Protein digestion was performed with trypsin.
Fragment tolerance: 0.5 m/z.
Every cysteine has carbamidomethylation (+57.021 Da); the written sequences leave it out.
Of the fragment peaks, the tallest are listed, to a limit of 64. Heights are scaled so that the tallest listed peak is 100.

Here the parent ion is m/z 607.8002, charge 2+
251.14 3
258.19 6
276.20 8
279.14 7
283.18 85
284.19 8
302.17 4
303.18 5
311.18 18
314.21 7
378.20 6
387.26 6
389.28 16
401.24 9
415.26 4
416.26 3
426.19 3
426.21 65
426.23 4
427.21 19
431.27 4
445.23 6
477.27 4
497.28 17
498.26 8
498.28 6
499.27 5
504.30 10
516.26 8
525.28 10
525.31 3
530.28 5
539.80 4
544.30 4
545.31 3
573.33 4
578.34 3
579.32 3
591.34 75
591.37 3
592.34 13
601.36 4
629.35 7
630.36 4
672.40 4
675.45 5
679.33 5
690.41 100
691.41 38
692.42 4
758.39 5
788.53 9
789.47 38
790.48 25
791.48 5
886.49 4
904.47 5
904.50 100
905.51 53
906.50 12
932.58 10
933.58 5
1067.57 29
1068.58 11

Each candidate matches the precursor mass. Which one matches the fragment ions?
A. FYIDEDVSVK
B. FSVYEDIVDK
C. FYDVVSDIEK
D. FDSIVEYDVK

Candidate C: FYDVVSDIEK.

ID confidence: very strong
Matched peaks: 258.19 [y2-H2O]; 276.20 [y2]; 283.18 [a2]; 311.18 [b2]; 389.28 [y3]; 426.21 [b3]; 497.28 [a4]; 504.30 [y4]; 525.28 [b4]; 573.33 [y5-H2O]; 591.34 [y5]; 672.40 [y6-H2O]; 690.41 [y6]; 691.41 [y6 iso1]; 789.47 [y7]; 790.48 [y7 iso1]; 886.49 [y8-H2O]; 904.50 [y8]; 905.51 [y8 iso1]; 1067.57 [y9]